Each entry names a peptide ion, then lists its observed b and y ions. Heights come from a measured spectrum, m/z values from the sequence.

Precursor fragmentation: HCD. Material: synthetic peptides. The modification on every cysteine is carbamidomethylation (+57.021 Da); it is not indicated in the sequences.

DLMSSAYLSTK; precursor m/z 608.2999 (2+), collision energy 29
1) (147.113; 4) = y1+
2) (229.118; 59) = b2+
3) (248.160; 4) = y2+
4) (335.193; 15) = y3+
5) (360.159; 10) = b3+
6) (447.191; 4) = b4+
7) (448.277; 9) = y4+
8) (494.244; 6) = y9++
9) (605.260; 1) = b6+
10) (611.340; 13) = y5+
11) (682.377; 16) = y6+
12) (768.323; 1) = b7+
13) (769.409; 36) = y7+
14) (856.441; 100) = y8+
15) (987.482; 67) = y9+

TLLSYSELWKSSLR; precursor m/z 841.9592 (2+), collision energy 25
1) (175.119; 9) = y1+
2) (215.139; 55) = b2+
3) (288.203; 3) = y2+
4) (328.223; 17) = b3+
5) (375.235; 8) = y3+
6) (415.255; 10) = b4+
7) (462.267; 31) = y4+
8) (553.304; 5) = y9++
9) (578.318; 2) = b5+
10) (590.362; 23) = y5+
11) (634.835; 17) = y10++
12) (665.350; 2) = b6+
13) (678.351; 50) = y11++
14) (734.893; 100) = y12++
15) (776.441; 31) = y6+
16) (791.435; 11) = y13++
17) (794.393; 5) = b7+
18) (889.525; 18) = y7+
19) (907.477; 7) = b8+
20) (1018.568; 18) = y8+
21) (1093.556; 4) = b9+
22) (1105.600; 47) = y9+
23) (1268.663; 25) = y10+
24) (1308.683; 3) = b11+
25) (1355.695; 43) = y11+
26) (1468.779; 22) = y12+
27) (1508.800; 2) = b13+

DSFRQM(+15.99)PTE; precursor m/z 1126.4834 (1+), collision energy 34
1) (249.108; 5) = y2+
2) (346.161; 71) = y3+
3) (350.135; 7) = b3+
4) (493.196; 13) = y4+
5) (506.236; 100) = b4+
6) (634.294; 42) = b5+
7) (781.330; 12) = b6+
8) (979.430; 6) = b8+
9) (1011.456; 42) = y8+

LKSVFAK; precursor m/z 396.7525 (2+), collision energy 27
1) (147.113; 9) = y1+
2) (218.150; 10) = y2+
3) (242.186; 10) = b2+
4) (329.218; 1) = b3+
5) (340.211; 17) = y6++
6) (365.218; 14) = y3+
7) (428.287; 1) = b4+
8) (464.287; 5) = y4+
9) (551.319; 100) = y5+
10) (575.355; 1) = b5+
11) (646.392; 2) = b6+
12) (679.414; 29) = y6+

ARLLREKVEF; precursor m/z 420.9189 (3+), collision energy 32
1) (166.086; 72) = y1+
2) (228.146; 6) = b2+
3) (295.129; 1) = y2+
4) (305.711; 9) = b5++
5) (341.230; 5) = b3+
6) (370.232; 39) = b6++
7) (434.280; 90) = b7++
8) (454.314; 4) = b4+
9) (483.814; 29) = b8++
10) (517.306; 3) = y8++
11) (522.292; 1) = y4+
12) (548.335; 100) = b9++
13) (610.415; 1) = b5+
14) (739.457; 5) = b6+
15) (867.552; 1) = b7+

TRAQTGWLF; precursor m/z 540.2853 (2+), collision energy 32
1) (166.086; 49) = y1+
2) (279.170; 27) = y2+
3) (401.204; 7) = b7++
4) (457.252; 6) = b4+
5) (558.299; 6) = b5+
6) (615.321; 32) = b6+
7) (801.400; 100) = b7+
8) (914.484; 31) = b8+